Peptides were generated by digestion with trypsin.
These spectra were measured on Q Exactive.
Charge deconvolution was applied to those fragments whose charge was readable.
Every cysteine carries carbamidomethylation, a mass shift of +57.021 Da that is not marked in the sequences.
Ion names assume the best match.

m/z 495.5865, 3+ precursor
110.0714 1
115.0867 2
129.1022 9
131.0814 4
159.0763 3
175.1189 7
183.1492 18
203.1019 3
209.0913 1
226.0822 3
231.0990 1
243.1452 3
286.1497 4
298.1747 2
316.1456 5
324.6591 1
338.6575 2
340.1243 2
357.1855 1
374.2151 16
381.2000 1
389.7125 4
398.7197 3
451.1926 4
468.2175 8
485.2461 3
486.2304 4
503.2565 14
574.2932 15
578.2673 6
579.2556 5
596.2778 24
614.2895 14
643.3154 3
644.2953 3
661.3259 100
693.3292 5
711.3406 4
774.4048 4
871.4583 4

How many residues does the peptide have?
Its length is 13 residues.

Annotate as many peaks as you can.
175.1189 = y1+; 374.2151 = y3+; 503.2565 = y4+; 574.2932 = y5+; 661.3259 = y6+; 774.4048 = y7+; 871.4583 = y8+; 486.2304 = b4+; 614.2895 = b5+; 711.3406 = b6+; 286.1497 = y2-NH3+; 357.1855 = y3-NH3+; 485.2461 = y4-H2O+; 643.3154 = y6-H2O+; 644.2953 = y6-NH3+; 226.0822 = b2-H2O+; 340.1243 = b3-H2O+; 468.2175 = b4-H2O+; 596.2778 = b5-H2O+; 693.3292 = b6-H2O+; 131.0814 = internal SA-CO; 159.0763 = internal SA; 243.1452 = internal NK; 298.1747 = internal PIS

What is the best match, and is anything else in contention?
ENNKQPISAEAQR
Confidence: 99%

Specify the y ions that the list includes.
y1, y3, y4, y5, y6, y7 and y8.

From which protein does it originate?
Peptidase M3A/M3B catalytic domain-containing protein (NEMVEDRAFT_v1g178888, A7RJZ8), residues 114 to 126.